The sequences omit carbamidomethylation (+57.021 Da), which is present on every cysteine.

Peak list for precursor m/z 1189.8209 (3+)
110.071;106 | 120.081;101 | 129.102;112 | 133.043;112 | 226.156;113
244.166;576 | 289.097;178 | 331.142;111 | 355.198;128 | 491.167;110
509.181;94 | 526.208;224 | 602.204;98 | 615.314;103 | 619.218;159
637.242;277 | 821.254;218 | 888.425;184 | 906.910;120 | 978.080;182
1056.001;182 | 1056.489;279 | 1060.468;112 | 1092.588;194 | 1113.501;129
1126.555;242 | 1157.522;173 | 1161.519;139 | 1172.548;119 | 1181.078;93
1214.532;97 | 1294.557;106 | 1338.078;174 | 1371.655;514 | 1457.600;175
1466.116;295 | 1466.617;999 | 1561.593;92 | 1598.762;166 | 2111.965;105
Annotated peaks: 110.071 -> Imm-H, 120.081 -> Imm-F, 129.102 -> y1-H2O+, 133.043 -> Imm-C(cam), 226.156 -> y2-H2O+, 244.166 -> y2+, 289.097 -> internal-CQ, 331.142 -> b4-H2O+, 355.198 -> y3-H2O+, 491.167 -> b5-H2O+, 509.181 -> b5+, 615.314 -> y5+, 637.242 -> b6+, 888.425 -> y7+, 906.910 -> y16++, 1056.001 -> y19++, 1060.468 -> y9+, 1113.501 -> y20++, 1161.519 -> y10+, 1371.655 -> y12+, 1457.600 -> y26-NH3++, 1466.116 -> y26++, 1466.617 -> y26++ iso1
Call: FGGSCQPCSCNSN[Deamidated]GQLGSCHPLTGDCINQEPK
Estimated confidence: leaning, 75%
Close rivals: FGGSCQPCSCNSNGQ[Deamidated]LGSCHPLTGDCINQEPK (doubtful, 15%); something unlisted (doubtful, 10%)
Protein: Laminin subunit alpha-3 (LAMA3, Q16787)
Position in protein: 1780-1811
Observed mass: 3566.441 Da

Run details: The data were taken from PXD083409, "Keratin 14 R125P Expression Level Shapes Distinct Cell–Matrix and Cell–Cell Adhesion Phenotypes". The sample was taken from Homo sapiens. Experimental condition: material: integrin adhesion complexes from keratinocytes; time: 72 h culture; extract: DTBP-crosslinked integrin adhesion complex isolation, in-gel trypsin digestion. Peptides were produced with trypsin as the protease. The data come from Q Exactive HF.